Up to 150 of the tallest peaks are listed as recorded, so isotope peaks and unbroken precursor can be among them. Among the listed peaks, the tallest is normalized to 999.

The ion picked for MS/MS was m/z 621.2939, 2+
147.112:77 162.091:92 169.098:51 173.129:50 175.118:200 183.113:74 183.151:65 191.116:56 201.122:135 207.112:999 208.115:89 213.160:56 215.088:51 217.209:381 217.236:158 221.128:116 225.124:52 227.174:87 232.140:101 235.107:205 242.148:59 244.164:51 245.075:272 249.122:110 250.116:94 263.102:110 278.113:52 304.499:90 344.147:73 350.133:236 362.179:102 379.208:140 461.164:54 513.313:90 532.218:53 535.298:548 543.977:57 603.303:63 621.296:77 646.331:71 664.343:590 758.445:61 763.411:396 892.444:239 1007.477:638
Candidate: SFDEVEGVFGR
Certainty: 99%
Mods: none | Formula: C55H80N14O19 | Theoretical neutral mass: 1240.5724 Da | Backbone bonds with an ion: 8 of 10 | From protein: GRB10-interacting GYF protein 2 (GIGYF2, Q6Y7W6) | Location: 139-149 | Species: Homo sapiens | Stretches of unproven order: S1-F2, G7-V8
Labelled peaks: 175.118 = y1; 207.112 = a2; 208.115 = a2+i; 232.140 = y2; 235.107 = b2; 245.075 = int(DE); 263.102 = int(FD); 344.147 = int(DEV); 350.133 = b3; 362.179 = y3-NH3; 379.208 = y3; 461.164 = b4-H2O; 535.298 = y5; 621.296 = prec^2; 646.331 = y6-H2O; 664.343 = y6; 763.411 = y7; 892.444 = y8; 1007.477 = y9

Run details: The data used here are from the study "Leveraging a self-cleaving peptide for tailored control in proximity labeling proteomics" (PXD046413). The sample under study is from Homo sapiens. Proteolysis: trypsin. The instrument used was Q Exactive HF. Peaks come from MaxQuant's processed lists, in which most multiply charged fragments are given as 1+.